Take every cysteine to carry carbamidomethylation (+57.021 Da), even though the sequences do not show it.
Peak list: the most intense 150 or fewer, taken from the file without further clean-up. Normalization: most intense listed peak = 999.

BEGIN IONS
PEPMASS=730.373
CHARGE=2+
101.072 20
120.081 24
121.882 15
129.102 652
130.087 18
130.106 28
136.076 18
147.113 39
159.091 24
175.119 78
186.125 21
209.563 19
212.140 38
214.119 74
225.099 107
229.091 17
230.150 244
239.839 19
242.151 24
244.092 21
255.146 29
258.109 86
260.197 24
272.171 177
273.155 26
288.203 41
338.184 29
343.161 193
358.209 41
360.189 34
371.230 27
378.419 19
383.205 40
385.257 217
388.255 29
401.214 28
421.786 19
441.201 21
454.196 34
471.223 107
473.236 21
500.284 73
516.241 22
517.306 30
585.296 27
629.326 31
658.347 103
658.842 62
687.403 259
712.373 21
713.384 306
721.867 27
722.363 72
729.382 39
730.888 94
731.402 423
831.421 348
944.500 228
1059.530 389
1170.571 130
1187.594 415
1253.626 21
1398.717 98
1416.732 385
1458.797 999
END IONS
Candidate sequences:
  (carb)-TKQDLTTEDIPR, 85%
Modifications: carbamylation on the N-terminus; Formula: C60H102N18O24; Monoisotopic mass: 1458.7314 Da; Explained intensity: 33%; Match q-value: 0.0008; From protein: Vitellogenin (NEMVEDRAFT_v1g205229, A7S177); Protein's organism: Nematostella vectensis; Measured neutral mass: 1458.731 Da
Assignments:
175.12	y1
272.17	y2
385.26	y3
500.28	y4
944.50	y8
1059.53	y9
1187.59	y10
658.35	y11²⁺
273.16	b2
401.21	b3
516.24	b4
629.33	b5
831.42	b7
585.30	y10-H2O²⁺
255.15	b2-H2O
383.21	b3-H2O
712.37	b6-H2O
1170.57	b10-H2O
721.87	p-NH3²⁺
101.07	Imm-Q

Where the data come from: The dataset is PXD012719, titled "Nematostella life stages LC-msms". Origin (species): Nematostella vectensis. Cleaved with trypsin. Instrument for these spectra: Q Exactive. Peaks come from MaxQuant's processed lists, in which most multiply charged fragments are given as 1+.